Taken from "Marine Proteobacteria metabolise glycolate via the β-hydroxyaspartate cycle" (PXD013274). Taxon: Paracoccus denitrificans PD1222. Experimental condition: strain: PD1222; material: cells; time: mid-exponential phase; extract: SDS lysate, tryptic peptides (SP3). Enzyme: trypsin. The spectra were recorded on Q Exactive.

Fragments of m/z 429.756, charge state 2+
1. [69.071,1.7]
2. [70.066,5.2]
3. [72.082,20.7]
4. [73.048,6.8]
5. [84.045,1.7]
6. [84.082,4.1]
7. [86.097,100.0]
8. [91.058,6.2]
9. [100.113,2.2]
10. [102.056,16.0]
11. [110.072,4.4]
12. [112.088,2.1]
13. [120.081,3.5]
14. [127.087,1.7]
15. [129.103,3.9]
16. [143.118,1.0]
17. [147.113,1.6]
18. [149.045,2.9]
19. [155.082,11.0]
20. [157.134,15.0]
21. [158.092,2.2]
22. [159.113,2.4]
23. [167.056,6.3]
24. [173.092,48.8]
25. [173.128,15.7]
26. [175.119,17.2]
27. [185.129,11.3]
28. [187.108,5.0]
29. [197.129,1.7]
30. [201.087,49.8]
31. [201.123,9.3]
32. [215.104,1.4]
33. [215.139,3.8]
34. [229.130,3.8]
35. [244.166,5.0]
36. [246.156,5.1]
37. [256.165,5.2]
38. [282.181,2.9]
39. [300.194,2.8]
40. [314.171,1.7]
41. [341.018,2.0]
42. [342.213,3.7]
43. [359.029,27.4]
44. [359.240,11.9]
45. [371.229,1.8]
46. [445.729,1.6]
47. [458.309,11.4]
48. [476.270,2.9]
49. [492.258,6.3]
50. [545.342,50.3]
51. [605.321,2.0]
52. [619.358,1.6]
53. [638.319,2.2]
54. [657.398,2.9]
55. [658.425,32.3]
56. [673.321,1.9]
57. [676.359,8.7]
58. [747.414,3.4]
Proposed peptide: AEISVLAR
How sure: firm, 99%
Competing matches: none found
Monoisotopic mass: 857.4971 Da
Intensity explained: 76%
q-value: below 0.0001
From protein: UspA domain protein (Pden_1849, A1B352)
Residues: 215-222
Neutral mass: 857.497 Da
Marked peaks: imm V at 72.082 | imm E-H2O at 84.045 | imm L/I at 86.097 | imm E at 102.056 | imm R-NH3 at 112.088 | internal LA-CO at 157.134 | y1-NH3 at 158.092 | internal SV-CO at 159.113 | a2 at 173.092 | internal IS-CO at 173.128 | y1 at 175.119 | internal LA at 185.129 | internal SV at 187.108 | b2 at 201.087 | internal IS at 201.123 | y2-NH3 at 229.130 | y2 at 246.156 | internal ISV-H2O at 282.181 | internal ISV at 300.194 | b3 at 314.171 | y3-NH3 at 342.213 | y3 at 359.240 | internal SVLA at 371.229 | y4 at 458.309 | y5 at 545.342 | y6 at 658.425